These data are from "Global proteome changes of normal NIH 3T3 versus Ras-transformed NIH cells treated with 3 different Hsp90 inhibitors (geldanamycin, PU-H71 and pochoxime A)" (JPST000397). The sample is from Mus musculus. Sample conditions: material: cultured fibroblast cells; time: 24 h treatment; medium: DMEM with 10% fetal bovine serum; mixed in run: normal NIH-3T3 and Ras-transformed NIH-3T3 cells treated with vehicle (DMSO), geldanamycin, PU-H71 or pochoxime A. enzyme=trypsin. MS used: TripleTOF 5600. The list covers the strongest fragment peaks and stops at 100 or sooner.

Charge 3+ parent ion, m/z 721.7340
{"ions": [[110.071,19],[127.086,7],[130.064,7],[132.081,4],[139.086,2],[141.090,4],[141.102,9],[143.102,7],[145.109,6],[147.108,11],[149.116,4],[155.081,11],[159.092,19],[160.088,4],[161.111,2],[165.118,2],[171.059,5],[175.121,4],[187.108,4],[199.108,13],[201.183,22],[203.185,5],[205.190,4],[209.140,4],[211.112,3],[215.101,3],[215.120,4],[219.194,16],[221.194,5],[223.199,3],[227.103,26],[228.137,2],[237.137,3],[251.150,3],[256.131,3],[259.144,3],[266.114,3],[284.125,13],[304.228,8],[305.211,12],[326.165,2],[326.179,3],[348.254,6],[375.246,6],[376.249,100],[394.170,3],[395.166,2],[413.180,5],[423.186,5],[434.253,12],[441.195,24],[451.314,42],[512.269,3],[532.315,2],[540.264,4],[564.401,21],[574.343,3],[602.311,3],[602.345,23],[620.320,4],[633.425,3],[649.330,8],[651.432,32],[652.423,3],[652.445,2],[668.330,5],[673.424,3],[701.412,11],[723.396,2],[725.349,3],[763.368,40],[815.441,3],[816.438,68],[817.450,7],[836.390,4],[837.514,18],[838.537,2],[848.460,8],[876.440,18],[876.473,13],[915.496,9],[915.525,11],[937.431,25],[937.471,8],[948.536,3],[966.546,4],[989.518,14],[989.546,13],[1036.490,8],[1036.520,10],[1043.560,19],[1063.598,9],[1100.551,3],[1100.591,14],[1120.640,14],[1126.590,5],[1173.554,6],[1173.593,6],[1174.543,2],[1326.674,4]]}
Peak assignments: 451.314 = y1 +K(+304.21) | 564.401 = y2 +L | 651.432 = y3 +S | 837.514 = y4 +W | 966.546 = y5 +E | 1063.598 = y6 +P | 532.315 = y6 2+ | 1120.640 = y7 +G | 376.249 = b1 +(+304.21)-A | 602.345 = b3 +PE | 701.412 = b4 +V | 816.438 = b5 +D | 915.496 = b6 +V | 1043.560 = b7 +Q | 1100.591 = b8 +G | 1326.674 = b10 +PE | 633.425 = y3-H2O | 948.536 = y5-H2O | 723.396 = y10-NH3 2+ | 348.254 = a1 | 574.343 = a3 | 127.086 = GP-CO internal | 155.081 = GP internal | 187.108 = VD-CO internal | 199.108 = PE-CO internal | 215.101 = VD internal | 227.103 = PE internal | 266.114 = GPE-H2O internal | 284.125 = GPE internal | 413.180 = PEW internal | 441.195 = PEVD internal | 540.264 = PEVDV internal | 159.092 = immonium W | 305.211 = cleaved tag
Rank 1: (+304.21)-APEVDVQGPEWSLK(+304.21) [almost certain]
PTMs: an iTRAQ 8-plex tag on the N-terminus and an iTRAQ 8-plex tag on K14
Theoretical neutral mass: 2162.1833 Da
Backbone bonds with an ion: 12 of 13
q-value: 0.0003
Source protein: AHNAK nucleoprotein (Ahnak, E9Q616)
Measured neutral mass: 2162.180 Da
Order not shown by the fragments: P2-E3